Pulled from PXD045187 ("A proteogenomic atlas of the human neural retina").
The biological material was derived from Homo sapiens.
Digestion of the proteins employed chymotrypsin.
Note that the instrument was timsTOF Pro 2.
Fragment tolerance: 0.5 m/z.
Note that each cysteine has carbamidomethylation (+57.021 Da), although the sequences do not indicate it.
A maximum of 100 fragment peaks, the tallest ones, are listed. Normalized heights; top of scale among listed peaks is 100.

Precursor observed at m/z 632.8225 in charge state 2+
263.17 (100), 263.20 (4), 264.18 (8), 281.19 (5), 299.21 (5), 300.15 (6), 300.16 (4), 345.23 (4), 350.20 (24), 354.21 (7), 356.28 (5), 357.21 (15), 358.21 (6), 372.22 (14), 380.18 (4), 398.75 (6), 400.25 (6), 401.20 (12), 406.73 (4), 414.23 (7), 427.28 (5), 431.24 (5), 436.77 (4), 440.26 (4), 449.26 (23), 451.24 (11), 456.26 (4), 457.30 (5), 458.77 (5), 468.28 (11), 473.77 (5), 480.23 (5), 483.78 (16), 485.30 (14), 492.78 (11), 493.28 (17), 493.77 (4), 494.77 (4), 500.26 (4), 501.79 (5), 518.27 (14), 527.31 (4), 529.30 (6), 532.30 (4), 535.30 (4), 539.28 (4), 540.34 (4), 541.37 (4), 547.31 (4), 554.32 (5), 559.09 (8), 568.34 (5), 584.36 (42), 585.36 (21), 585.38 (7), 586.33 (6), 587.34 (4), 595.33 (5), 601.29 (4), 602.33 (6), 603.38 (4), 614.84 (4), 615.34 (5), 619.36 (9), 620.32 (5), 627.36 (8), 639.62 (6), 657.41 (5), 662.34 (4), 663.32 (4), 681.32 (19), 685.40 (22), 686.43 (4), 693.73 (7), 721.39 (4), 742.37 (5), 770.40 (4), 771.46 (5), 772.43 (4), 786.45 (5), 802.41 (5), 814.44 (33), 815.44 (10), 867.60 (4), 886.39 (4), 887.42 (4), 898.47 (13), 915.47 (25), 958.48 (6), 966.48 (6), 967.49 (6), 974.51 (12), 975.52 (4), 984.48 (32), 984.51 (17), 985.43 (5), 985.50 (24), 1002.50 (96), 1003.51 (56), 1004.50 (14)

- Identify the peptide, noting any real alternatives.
  KNEIVTETSPF, high, 99%

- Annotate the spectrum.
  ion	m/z
y2	263.17
y3	350.20
b3-18	354.21
b3	372.22
y4	451.24
a4	457.30
b4-17	468.28
b4	485.30
b5	584.36
b5 isotope	585.36
y6-18	663.32
y6	681.32
b6	685.40
b6 isotope	686.43
b7	814.44
b7 isotope	815.44
b8-17	898.47
b8	915.47
a9	974.51
b9-18	984.48
b9	1002.50
b9 isotope	1003.51

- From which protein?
  Microtubule-associated protein 2 (MAP2, P11137), residues 330 to 340.

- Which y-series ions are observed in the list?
  y2, y3, y4 and y6.